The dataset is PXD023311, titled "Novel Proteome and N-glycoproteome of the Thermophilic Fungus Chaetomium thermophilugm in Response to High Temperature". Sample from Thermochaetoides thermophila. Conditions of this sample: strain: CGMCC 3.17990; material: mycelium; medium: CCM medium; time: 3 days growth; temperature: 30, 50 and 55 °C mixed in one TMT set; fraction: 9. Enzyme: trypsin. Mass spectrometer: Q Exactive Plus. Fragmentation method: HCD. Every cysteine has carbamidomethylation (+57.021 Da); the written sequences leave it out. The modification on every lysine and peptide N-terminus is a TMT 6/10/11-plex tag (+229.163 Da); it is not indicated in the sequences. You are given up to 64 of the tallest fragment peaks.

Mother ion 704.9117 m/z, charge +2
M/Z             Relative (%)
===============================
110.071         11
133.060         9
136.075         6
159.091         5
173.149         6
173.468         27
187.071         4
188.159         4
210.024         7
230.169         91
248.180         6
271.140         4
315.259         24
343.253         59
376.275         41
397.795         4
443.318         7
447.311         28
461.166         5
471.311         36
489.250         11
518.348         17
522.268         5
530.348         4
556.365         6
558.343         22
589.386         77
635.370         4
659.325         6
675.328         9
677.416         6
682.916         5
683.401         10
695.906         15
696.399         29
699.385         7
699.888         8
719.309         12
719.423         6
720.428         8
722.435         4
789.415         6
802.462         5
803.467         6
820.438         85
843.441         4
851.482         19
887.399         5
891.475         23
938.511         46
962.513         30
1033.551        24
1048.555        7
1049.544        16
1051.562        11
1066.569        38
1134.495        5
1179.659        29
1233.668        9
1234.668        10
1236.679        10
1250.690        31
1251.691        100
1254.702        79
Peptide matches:
#1 LQSFDAAAK | 0.99
Elemental formula: C58[13C]8H107N13[15N]2O18; Precursor mass error: -2.8 ppm; Share of listed intensity explained: 59%; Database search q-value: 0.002; Neutral mass: 1407.809 Da; Residues whose order the peaks leave open: F4-D5
Peak identities:
m/z 230.17: intact tag
m/z 820.44: b5
m/z 589.39: y4
m/z 343.25: b1
m/z 938.51: y7
m/z 376.28: y1
m/z 1066.57: y8
m/z 471.31: b2
m/z 962.51: b7
m/z 696.40: precursor-NH3 2+
m/z 447.31: y2
m/z 1033.55: b8
m/z 315.26: a1
m/z 891.48: b6
m/z 558.34: b3
m/z 851.48: y6
m/z 518.35: y3
m/z 1049.54: y8-NH3
m/z 695.91: precursor-H2O 2+
m/z 1048.56: y8-H2O
m/z 443.32: a2
m/z 530.35: a3
m/z 187.07: int DA